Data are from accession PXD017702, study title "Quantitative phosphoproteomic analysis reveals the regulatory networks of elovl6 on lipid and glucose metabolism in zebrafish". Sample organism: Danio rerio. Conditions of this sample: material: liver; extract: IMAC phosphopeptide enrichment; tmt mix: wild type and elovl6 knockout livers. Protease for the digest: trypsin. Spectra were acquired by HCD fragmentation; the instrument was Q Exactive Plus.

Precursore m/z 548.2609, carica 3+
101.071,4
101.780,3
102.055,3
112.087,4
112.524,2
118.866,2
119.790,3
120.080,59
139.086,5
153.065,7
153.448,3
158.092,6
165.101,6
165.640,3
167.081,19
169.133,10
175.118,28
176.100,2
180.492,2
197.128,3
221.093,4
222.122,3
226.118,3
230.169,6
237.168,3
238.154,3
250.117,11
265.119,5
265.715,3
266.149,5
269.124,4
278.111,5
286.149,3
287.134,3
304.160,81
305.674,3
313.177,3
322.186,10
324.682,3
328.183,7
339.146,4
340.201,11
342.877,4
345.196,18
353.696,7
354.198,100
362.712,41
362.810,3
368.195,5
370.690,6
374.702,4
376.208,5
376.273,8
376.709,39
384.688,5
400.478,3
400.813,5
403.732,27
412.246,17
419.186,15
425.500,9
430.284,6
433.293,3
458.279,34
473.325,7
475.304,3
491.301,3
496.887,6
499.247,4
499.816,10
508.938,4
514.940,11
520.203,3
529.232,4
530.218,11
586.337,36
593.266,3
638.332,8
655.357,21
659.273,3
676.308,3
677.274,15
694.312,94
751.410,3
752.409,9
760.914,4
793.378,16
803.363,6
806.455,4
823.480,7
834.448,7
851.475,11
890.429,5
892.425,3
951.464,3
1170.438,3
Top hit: (tmt)-DLQS(ph)PVFQDER [99%]
Modifications: a TMT 6/10/11-plex tag on the N-terminus and phosphorylation on S4 | Molecular formula: C65[13C]4H109N17[15N]O26P | Backbone bonds with an ion: 9 of 10 | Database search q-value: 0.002 | Source protein: Inhibitor of Bruton tyrosine kinase (ibtk, A0AA52Z2H7) | Species: Danio rerio | Residues the ladder does not order: F7-Q8
Ion assignments: y5 = 694.312 | y2 = 304.160 | Imm-F = 120.080 | b3 = 586.337 | b2 = 458.279 | y1 = 175.118 | b4-H3PO4 = 655.357 | b1 = 345.196 | y6 = 793.378 | y3 = 419.186 | b6-H3PO4 = 851.475 | y4-NH3 = 530.218 | internal PV-CO = 169.133 | b5-H3PO4 = 752.409 | a2 = 430.284 | intact tag = 230.169 | y1-NH3 = 158.092 | y4-H2O++ = 265.119 | y7 = 890.429 | Imm-R-NH3 = 112.087 | y4-H2O = 529.232 | Imm-Q = 101.071 | y5-NH3++ = 339.146 | y2-H2O = 286.149 | y2-NH3 = 287.134 | Imm-E = 102.055 | internal PV = 197.128 | internal FQDE = 520.203